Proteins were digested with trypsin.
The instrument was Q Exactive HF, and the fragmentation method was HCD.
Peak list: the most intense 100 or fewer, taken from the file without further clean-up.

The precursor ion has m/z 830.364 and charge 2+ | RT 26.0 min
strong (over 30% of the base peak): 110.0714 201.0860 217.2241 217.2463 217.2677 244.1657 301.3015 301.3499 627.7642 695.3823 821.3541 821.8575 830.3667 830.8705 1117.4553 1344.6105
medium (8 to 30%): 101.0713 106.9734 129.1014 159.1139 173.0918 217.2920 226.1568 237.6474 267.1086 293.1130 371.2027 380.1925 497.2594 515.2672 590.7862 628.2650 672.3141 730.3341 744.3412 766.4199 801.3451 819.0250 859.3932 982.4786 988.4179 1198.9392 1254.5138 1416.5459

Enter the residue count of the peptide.
Length: 14 residues.

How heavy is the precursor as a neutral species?
1658.713 Da, obtained as 2 × (m/z − 1.00728).

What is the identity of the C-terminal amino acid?
Lysine, K.

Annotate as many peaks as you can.
244.17 (y2 +PK), 744.34 (y7), 859.39 (y8 +D), 988.42 (y9 +E), 1117.46 (y10 +E), 1254.51 (y11 +H), 627.76 (y11++), 293.11 (b2 +EY), 801.35 (b6), 1416.55 (b12), 129.10 (y1-H2O), 821.35 (precursor-H2O++), 380.19 (LHE internal), 101.07 (imm(Q)), 110.07 (imm(H)), 628.27 (y11++ iso1), 821.86 (precursor-H2O++ iso1)

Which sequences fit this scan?
EYLHEEDGEEGQPK (high, 99%)

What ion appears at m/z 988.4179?
The ion y9 gives the peak at m/z 988.4179; it corresponds to the last 9 residues (EDGEEGQPK), charge 1+.

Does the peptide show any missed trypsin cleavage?
The peptide contains none.

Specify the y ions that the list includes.
y2, y7, y8, y9, y10 and y11.